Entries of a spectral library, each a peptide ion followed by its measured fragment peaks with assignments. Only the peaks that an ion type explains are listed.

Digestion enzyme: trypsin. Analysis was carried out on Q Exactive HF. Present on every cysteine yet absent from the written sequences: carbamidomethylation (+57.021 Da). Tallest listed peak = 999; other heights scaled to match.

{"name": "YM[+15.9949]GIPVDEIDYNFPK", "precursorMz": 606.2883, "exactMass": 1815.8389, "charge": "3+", "Mz": [1140.529, 1007.476, 896.451, 792.359, 783.367, 668.339, 505.275, 488.251, 481.212, 453.215, 441.200, 393.140, 391.234, 368.127, 318.148, 312.155, 311.106, 244.165, 147.113, 136.075, 129.102], "RelativeIntensity": [49, 50, 164, 63, 476, 179, 117, 58, 322, 395, 43, 153, 128, 186, 44, 213, 167, 570, 526, 999, 711], "ann": ["y9", "y8-18", "y7", "b7", "y6", "y5", "y4", "y4-17", "b4", "a4", "internal PVDE", "internal DYN", "y3", "b3", "internal M[+15.9949]GI", "internal PVD", "b2", "y2", "y1", "Imm-Y", "y1-18"]}
Certainty: 99%

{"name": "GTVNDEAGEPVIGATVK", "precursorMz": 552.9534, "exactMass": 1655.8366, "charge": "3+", "Mz": [1041.599, 970.555, 784.492, 726.302, 687.438, 643.340, 599.232, 588.371, 475.287, 458.189, 438.271, 430.156, 418.264, 392.749, 341.218, 329.182, 315.166, 310.212, 297.155, 240.134, 201.123, 159.076, 147.113, 129.102], "RelativeIntensity": [31, 39, 444, 29, 167, 35, 30, 582, 431, 23, 22, 72, 35, 441, 36, 91, 70, 42, 69, 234, 293, 231, 638, 999], "ann": ["y11", "y10", "y8", "b8-18", "y7", "y13^2", "b6-17", "y6", "y5", "internal VNDE", "internal PVIGA", "internal NDEA", "y4", "y8^2", "internal VIGA", "internal GATV", "internal TVN", "internal PVI", "internal TVN-18", "b3-18", "y4-17^2", "b2", "y1", "y1-18"]}
Certainty: 99%

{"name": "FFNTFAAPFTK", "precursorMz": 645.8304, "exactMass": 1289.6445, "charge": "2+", "Mz": [996.512, 979.490, 978.496, 882.469, 781.424, 634.355, 563.318, 510.234, 492.281, 474.270, 409.187, 395.228, 363.165, 346.175, 345.156, 328.164, 295.143, 267.149, 262.118, 248.160, 216.097, 147.112, 129.102, 120.081], "RelativeIntensity": [52, 23, 14, 41, 54, 69, 65, 13, 248, 26, 23, 21, 18, 31, 27, 14, 92, 301, 34, 85, 70, 99, 161, 999], "ann": ["y9", "y9-17", "y9-18", "y8", "y7", "y6", "y5", "b4", "y4", "y4-18", "b3", "y3", "internal FNT", "internal PFT", "internal FNT-18", "internal PFT-18", "b2", "a2", "internal FN", "y2", "internal NT", "y1", "y1-18", "Imm-F"]}
Certainty: 99%

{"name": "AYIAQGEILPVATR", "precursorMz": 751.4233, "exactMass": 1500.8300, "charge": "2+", "Mz": [1267.727, 1154.653, 1083.615, 1066.590, 955.556, 898.536, 769.491, 656.409, 543.324, 533.805, 533.305, 526.298, 419.228, 348.191, 347.204, 313.186, 276.167, 243.133, 235.107, 215.139, 207.113, 185.128, 175.119, 136.076], "RelativeIntensity": [47, 281, 212, 77, 502, 72, 256, 269, 330, 46, 45, 54, 74, 237, 68, 53, 50, 78, 679, 172, 422, 179, 350, 999], "ann": ["y12", "y11", "y10", "y10-17", "y9", "y8", "y7", "y6", "y5", "y10-18^2 iso1", "y10-18^2", "y5-17", "b4", "b3", "y3", "internal IAQ", "y2", "internal EI", "b2", "internal EI-28", "a2", "internal IA", "y1", "Imm-Y"]}
Certainty: 99%